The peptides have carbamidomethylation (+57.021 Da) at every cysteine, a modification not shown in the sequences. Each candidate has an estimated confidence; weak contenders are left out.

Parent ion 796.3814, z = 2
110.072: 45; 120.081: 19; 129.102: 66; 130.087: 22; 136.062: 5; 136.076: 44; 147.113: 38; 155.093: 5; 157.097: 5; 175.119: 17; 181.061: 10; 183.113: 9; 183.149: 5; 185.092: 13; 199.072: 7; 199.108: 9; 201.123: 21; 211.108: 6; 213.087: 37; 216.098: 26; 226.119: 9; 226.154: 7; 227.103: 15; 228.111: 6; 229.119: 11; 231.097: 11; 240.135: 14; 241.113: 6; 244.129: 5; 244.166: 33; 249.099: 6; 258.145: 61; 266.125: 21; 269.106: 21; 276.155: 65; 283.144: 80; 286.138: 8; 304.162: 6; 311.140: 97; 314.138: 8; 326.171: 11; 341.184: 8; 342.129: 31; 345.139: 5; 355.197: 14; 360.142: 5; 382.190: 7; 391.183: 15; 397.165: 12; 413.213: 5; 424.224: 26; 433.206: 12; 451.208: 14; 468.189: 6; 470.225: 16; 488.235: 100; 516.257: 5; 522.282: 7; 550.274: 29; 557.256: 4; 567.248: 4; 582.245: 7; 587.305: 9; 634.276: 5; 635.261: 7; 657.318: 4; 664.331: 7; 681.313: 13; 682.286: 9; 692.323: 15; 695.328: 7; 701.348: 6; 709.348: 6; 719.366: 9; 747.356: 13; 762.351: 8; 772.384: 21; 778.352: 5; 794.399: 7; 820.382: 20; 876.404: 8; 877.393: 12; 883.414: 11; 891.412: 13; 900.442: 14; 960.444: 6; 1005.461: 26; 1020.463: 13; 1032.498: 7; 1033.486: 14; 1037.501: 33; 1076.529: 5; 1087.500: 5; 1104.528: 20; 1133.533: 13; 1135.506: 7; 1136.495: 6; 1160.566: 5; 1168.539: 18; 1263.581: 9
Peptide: YFIMHQANVPDEK
Match confidence: 99%
Formula: C72H106N18O21S
Cleavages seen: 11 of 12
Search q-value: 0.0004
Precursor neutral mass: 1590.748 Da
Order not fixed by the main ion series: Y1-F2
Ions assigned: y4+ = 488.235, b2+ = 311.140, a2+ = 283.144, y1-H2O+ = 129.102, y2+ = 276.155, y2-H2O+ = 258.145, H immonium = 110.072, Y immonium = 136.076, y1+ = 147.113, internal-PD = 213.087, y9+ = 1037.501, internal-PDE = 342.129, b3+ = 424.224, b8+ = 1005.461, y1-NH3+ = 130.087, internal-HQ = 266.125, internal-MH = 269.106, y7+ = 772.384, b6+ = 820.382, b9+ = 1104.528, F immonium = 120.081, y10+ = 1168.539, y4-H2O+ = 470.225, b5+ = 692.323, y3+ = 391.183, internal-HQAN = 451.208, y8+ = 900.442, internal-PD-CO = 185.092, b7+ = 891.412, internal-MHQ = 397.165, y8-NH3+ = 883.414, y5+ = 587.305, a5+ = 664.331, internal-IMH = 382.190, internal-MH-CO = 241.113, y6+ = 701.348, b9-NH3+ = 1087.500, internal-QANV = 413.213, a9+ = 1076.529

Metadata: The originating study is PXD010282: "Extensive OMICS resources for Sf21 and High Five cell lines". Species listed for the study: Spodoptera frugiperda and Trichoplusia ni. Recorded for this sample: strain: Sf21; material: cells; extract: tryptic peptides, high pH reversed-phase prefractionated; method: MaxQuant Andromeda peak list, HCD FTMS. Cleavage enzyme: trypsin. Processing: isotope clusters collapsed and converted to charge 1; other peaks left as measured.